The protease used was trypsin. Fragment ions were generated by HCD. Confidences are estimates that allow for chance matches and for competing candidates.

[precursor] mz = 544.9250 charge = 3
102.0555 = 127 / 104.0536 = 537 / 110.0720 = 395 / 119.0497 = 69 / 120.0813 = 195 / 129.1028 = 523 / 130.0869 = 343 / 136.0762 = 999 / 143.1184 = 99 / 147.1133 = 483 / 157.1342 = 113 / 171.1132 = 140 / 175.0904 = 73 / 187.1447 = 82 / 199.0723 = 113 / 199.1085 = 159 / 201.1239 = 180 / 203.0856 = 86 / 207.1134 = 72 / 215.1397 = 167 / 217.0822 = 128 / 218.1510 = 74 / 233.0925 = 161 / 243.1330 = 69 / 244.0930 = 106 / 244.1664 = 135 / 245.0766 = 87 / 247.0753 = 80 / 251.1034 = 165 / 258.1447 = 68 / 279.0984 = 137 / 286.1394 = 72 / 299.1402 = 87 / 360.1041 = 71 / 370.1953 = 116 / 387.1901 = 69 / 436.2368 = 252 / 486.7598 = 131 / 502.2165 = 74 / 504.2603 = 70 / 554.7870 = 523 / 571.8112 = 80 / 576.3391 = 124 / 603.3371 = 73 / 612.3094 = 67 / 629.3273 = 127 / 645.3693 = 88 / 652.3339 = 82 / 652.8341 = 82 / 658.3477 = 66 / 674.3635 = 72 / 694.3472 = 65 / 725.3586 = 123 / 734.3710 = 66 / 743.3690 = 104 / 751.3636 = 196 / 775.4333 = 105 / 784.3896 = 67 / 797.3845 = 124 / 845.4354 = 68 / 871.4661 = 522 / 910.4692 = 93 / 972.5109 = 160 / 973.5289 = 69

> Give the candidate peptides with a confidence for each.
  MN[+0.9840]EDGLTPEQRVDK (0.99)

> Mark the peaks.
102.0555 = immonium E; 104.0536 = immonium M; 129.1028 = y1-18; 130.0869 = y1-17; 147.1133 = y1; 247.0753 = b2; 286.1394 = int. DGL; 360.1041 = int. N[+0.9840]ED; 387.1901 = int. DGLT; 436.2368 = y7(2+); 486.7598 = y8(2+); 571.8112 = y10(2+); 629.3273 = y11(2+); 645.3693 = y5; 725.3586 = int. PEQRVD; 751.3636 = y13(2+); 871.4661 = y7; 972.5109 = y8

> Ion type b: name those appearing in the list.
b2.